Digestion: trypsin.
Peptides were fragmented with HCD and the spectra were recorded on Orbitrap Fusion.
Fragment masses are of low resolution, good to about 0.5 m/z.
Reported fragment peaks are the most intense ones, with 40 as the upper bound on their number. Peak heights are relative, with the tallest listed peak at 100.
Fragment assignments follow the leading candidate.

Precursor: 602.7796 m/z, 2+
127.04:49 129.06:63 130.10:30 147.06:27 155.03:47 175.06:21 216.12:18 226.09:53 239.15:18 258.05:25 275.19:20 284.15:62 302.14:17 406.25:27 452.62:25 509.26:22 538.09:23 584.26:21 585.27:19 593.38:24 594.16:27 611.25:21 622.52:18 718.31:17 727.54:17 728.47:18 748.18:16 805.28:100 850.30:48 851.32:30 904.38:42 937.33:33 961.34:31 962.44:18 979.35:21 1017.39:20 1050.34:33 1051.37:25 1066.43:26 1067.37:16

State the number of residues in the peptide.
Length: 11 residues.

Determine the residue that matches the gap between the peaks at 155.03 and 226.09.
It works out to 71.06, which fits alanine (A) (residue mass 71.04).

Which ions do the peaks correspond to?
- 147.06: y1
- 275.19: y2
- 406.25: y3
- 850.30: y7
- 979.35: y8
- 1050.34: y9
- 155.03: b2
- 226.09: b3
- 129.06: y1-H2O
- 258.05: y2-NH3
- 127.04: a2
- 851.32: y7 iso1
- 1051.37: y9 iso1

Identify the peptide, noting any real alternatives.
GPAESDELMQK (0.99)

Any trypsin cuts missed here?
The peptide contains none.